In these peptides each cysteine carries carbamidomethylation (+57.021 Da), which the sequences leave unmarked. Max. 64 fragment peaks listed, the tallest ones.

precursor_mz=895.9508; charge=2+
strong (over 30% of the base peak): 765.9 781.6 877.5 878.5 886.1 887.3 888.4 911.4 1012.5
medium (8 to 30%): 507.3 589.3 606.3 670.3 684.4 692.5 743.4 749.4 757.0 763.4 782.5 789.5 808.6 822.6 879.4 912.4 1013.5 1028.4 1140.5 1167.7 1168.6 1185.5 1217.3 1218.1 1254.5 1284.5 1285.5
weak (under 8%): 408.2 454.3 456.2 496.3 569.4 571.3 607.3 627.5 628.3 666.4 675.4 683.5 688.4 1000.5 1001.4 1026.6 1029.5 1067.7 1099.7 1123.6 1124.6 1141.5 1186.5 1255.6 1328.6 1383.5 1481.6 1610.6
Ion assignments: 408.2: b(3) | 456.2: y(7) 2+ | 507.3: y(3) | 571.3: y(9) 2+ | 589.3: y(4)-NH3 | 606.3: y(4) | 607.3: y(4) iso1 | 628.3: y(10) 2+ | 692.5: y(11) 2+ | 743.4: y(5) | 757.0: y(12)-H2O 2+ | 765.9: y(12) 2+ | 822.6: y(13) 2+ | 887.3: p-H2O 2+ | 911.4: y(7) | 912.4: y(7) iso1 | 1012.5: y(8) | 1013.5: y(8) iso1 | 1123.6: y(9)-NH3 | 1124.6: y(9)-NH3 iso1 | 1140.5: y(9) | 1141.5: y(9) iso1 | 1167.7: b(10)-H2O | 1168.6: b(10)-H2O iso1 | 1185.5: b(10) | 1186.5: b(10) iso1 | 1254.5: y(10) | 1255.6: y(10) iso1 | 1284.5: b(11) | 1285.5: b(11) iso1 | 1383.5: y(11) | 1610.6: b(13)
Shortlist:
1. FLFENQTPAHVYYR[+6.0201] (confidence 0.99)
Modified residues: a heavy SILAC label on R14; Monoisotopic mass: 1789.8883 Da; Precursor error: -0.7 ppm; Cleavages seen: 11 of 13; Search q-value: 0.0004; Organism: Homo sapiens; Observed mass: 1789.887 Da

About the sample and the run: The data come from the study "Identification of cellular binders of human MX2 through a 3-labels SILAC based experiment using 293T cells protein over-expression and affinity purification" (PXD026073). The sample analysed here came from Homo sapiens. The sample: strain: 293T; material: cell lysate; extract: streptavidin affinity purification. Digested with trypsin. The data come from LTQ Orbitrap Velos. Fragment masses are of low resolution, good to about 0.5 m/z.